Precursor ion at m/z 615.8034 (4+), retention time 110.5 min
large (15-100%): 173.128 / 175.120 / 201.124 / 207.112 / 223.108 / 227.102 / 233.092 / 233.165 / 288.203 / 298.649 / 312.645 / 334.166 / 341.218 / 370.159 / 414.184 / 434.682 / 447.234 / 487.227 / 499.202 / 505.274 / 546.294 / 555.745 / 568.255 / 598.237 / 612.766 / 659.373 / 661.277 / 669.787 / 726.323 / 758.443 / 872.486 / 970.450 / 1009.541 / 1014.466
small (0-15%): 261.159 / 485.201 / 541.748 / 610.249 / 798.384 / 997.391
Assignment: RSQDHDEEINNLHNVIEELR
Conf.: 99%
Molecular formula: C101H162N34O38
Precursor mass error: +2.3 ppm
Cleavages seen: 15 of 19
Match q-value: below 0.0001
Protein's organism: Caenorhabditis elegans
Stretches of unproven order: R1-D4
Peaks accounted for: 175.120 [y1]; 288.203 [y2]; 312.645 [b5^2+]; 370.159 [b6^2+]; 434.682 [b7^2+]; 487.227 [b4]; 499.202 [b8^2+]; 505.274 [y8^2+]; 546.294 [y4]; 555.745 [b9^2+]; 568.255 [b14^3+]; 612.766 [b10^2+]; 659.373 [y5]; 661.277 [b11-NH3^2+]; 669.787 [b11^2+]; 726.323 [b12^2+]; 758.443 [y6]; 872.486 [y7]; 997.391 [b8]; 1009.541 [y8]

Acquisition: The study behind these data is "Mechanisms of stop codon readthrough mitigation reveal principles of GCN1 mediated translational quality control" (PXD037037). Species in the dataset: Caenorhabditis elegans and Homo sapiens. For digestion, trypsin was used. Fragmentation: HCD; instrument: Q Exactive HF.